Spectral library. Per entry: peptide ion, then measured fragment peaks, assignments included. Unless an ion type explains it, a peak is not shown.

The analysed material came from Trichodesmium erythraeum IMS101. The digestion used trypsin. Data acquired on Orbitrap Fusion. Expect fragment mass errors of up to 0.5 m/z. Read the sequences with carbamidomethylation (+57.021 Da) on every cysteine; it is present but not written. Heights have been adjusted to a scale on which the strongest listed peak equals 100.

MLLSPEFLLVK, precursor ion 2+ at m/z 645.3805
217.08=100 (a2)
227.06=24 (b2-H2O)
245.07=38 (b2)
246.10=15 (y2)
358.15=9 (b3)
359.14=14 (y3)
423.17=14 (y7++)
445.20=5 (b4)
472.25=8 (y4)
524.12=7 (b5-H2O)
619.32=14 (y5)
800.44=6 (b7-H2O)
845.35=40 (y7)
846.44=14 (y7 iso1)
932.45=35 (y8)
933.45=14 (y8 iso1)
1045.45=28 (y9)
1046.42=15 (y9 iso1)
1158.59=6 (y10)
Certainty: very strong, 99%

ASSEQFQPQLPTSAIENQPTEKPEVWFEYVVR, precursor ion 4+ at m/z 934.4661
175.05=15 (y1)
357.00=14 (b4-H2O)
536.23=13 (y4)
632.16=16 (b6-H2O)
650.11=22 (b6)
760.23=13 (b7-H2O)
778.20=29 (b7)
793.23=59 (b15++)
812.34=20 (y6)
875.32=17 (b8)
890.30=49 (y14++)
998.42=19 (y7)
1010.94=16 (y16++)
1066.86=19 (y17-NH3++ or y17-H2O++)
1167.96=17 (y19++)
1309.95=24 (y22++)
1323.51=100 (y10)
1324.52=50 (y10 iso1)
1778.72=30 (y14)
Certainty: very strong, 99%